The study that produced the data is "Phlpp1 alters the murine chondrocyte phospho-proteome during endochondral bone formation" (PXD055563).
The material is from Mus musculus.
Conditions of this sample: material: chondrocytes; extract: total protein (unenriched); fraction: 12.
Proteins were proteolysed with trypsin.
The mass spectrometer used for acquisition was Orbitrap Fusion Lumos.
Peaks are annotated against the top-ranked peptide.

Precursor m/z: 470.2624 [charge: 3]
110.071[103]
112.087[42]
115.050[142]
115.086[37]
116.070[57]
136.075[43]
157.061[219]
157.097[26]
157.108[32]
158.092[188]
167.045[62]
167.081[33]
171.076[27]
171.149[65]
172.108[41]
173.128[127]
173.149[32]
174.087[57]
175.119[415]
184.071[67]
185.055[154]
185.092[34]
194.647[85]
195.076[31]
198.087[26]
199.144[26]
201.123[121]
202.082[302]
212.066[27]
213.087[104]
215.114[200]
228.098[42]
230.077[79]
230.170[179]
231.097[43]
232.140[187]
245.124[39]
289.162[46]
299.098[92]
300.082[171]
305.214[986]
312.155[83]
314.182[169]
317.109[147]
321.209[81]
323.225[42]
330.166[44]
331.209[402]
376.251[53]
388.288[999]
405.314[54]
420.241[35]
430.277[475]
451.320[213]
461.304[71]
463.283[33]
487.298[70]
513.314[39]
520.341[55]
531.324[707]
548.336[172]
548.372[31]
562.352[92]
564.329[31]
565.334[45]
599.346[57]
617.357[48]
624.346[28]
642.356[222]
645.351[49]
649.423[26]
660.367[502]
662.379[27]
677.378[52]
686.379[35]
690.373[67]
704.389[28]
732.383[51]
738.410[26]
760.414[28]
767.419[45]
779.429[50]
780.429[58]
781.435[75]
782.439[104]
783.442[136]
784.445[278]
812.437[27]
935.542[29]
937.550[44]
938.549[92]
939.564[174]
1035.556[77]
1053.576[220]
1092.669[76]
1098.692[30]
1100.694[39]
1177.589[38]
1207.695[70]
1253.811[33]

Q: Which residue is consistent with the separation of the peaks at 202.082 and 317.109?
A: Taking the difference yields 115.027, in agreement with aspartate (D), residue mass 115.027.

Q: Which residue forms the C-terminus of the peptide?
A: Arginine [R].

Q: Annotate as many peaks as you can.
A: 112.09 [imm R-NH3], 157.11 [y1-H2O], 158.09 [y1-NH3], 174.09 [a2], 175.12 [y1], 184.07 [b2-H2O], 185.06 [b2-NH3], 202.08 [b2], 215.11 [y2-NH3], 232.14 [y2], 299.10 [b3-H2O], 300.08 [b3-NH3], 305.21 [cleaved tag], 312.16 [internal-ETV-H2O], 314.18 [y3-NH3], 317.11 [b3], 330.17 [internal-ETV], 331.21 [y3], 430.28 [y4], 513.31 [y5-H2O], 531.32 [y5], 642.36 [y6-H2O], 660.37 [y6], 662.38 [internal-NDK[+304.2071]], 677.38 [internal-DK[+304.2071]E], 732.38 [b4-NH3], 1092.67 [y7], 1207.70 [y8]

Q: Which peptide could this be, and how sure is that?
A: SNDK[+304.2071]ETVVGR 99%

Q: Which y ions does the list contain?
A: y1, y2, y3, y4, y5, y6, y7 and y8.